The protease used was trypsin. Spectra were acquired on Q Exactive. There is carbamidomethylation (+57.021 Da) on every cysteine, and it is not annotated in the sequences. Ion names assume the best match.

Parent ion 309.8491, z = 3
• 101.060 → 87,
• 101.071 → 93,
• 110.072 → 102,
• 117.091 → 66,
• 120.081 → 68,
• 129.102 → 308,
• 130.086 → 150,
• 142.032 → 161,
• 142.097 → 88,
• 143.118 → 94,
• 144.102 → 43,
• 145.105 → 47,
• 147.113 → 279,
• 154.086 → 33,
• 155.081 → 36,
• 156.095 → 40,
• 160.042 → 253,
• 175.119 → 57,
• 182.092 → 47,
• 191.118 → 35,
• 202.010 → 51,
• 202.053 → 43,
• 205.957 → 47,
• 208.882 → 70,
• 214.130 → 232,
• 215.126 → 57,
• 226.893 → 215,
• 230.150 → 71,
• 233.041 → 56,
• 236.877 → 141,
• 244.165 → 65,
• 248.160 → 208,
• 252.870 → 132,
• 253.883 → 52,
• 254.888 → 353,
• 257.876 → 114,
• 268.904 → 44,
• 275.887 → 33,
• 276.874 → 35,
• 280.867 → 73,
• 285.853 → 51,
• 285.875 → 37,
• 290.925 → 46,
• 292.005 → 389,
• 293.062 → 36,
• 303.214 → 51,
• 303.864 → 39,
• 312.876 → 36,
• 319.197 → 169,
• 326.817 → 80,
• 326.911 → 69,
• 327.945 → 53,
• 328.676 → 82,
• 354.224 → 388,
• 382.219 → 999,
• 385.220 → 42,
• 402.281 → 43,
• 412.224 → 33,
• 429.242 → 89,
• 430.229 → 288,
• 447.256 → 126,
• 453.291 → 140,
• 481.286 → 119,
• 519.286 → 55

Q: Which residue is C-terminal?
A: K = lysine.

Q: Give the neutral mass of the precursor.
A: First m/z − 1.00728, then × 3: 926.525 Da.

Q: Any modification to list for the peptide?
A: No reportable modification.

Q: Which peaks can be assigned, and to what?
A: 147.113 = y(1), 248.160 = y(2), 319.197 = y(3), 447.256 = y(4), 214.130 = b(2), 156.095 = b(3)++, 382.219 = b(4), 481.286 = b(5), 129.102 = y(1)-H2O, 130.086 = y(1)-NH3, 230.150 = y(2)-H2O, 429.242 = y(4)-H2O, 430.229 = y(4)-NH3, 215.126 = y(4)-H2O++, 354.224 = a(4), 453.291 = a(5), 101.071 = Q immonium

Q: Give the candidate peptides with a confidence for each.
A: RGPAVQATK
How sure: 0.99

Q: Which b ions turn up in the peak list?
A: b2, b3, b4 and b5.